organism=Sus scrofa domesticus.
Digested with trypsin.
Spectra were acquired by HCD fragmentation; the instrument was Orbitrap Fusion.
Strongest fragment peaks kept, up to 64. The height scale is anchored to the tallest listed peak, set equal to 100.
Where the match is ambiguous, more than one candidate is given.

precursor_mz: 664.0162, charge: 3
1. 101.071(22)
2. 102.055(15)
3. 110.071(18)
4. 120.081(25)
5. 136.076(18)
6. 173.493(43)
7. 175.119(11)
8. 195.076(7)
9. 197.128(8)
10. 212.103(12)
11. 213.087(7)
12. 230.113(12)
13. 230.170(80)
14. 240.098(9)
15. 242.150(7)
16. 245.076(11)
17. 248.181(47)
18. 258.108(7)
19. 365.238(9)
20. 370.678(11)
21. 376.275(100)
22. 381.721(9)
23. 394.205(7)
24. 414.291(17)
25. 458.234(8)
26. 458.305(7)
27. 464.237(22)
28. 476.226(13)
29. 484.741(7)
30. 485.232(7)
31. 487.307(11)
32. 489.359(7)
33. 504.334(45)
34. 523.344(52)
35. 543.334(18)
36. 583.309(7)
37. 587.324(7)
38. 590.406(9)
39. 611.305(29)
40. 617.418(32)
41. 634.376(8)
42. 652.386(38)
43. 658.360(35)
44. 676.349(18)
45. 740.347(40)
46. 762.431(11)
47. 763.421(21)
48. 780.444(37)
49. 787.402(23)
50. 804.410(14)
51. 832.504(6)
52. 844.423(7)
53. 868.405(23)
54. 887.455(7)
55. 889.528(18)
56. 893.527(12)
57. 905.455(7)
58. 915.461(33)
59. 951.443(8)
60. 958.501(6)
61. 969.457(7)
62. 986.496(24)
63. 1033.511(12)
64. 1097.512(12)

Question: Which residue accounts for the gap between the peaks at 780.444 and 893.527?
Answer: Observed 113.083, residue mass 113.084, matched to leucine or isoleucine (L/I).

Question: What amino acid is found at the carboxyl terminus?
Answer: K, lysine.

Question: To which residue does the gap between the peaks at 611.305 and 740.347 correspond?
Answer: Gap 129.042: glutamate (E), residue mass 129.043.

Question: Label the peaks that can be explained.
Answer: 101.07 [imm Q], 102.06 [imm E], 120.08 [imm F], 230.17 [whole tag], 376.28 [y1], 381.72 [y4-H2O 2+], 464.24 [b2], 523.34 [y2], 583.31 [a3], 611.31 [b3], 634.38 [y3-H2O], 652.39 [y3], 676.35 [b4-CH4SO], 740.35 [b4], 762.43 [y4-H2O], 763.42 [y4-NH3], 780.44 [y4], 804.41 [b5-CH4SO], 868.41 [b5], 893.53 [y5], 905.46 [b6-CH4SO], 951.44 [b6-H2O], 969.46 [b6], 1033.51 [b7-CH4SO], 1097.51 [b7]

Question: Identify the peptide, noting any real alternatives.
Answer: (tmt)-SM(ox)FEQTQIQEFK(tmt), probability 99%

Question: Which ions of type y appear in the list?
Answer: y1, y2, y3, y4 and y5.

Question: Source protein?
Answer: MYL2 (MYL2, Q8MHY0), residues 19 to 30.

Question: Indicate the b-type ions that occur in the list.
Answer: b2, b3, b4, b5, b6 and b7.

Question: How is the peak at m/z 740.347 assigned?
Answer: That's b4 at m/z 740.347, in other words the first 4 residues (SMFE), charge 1+.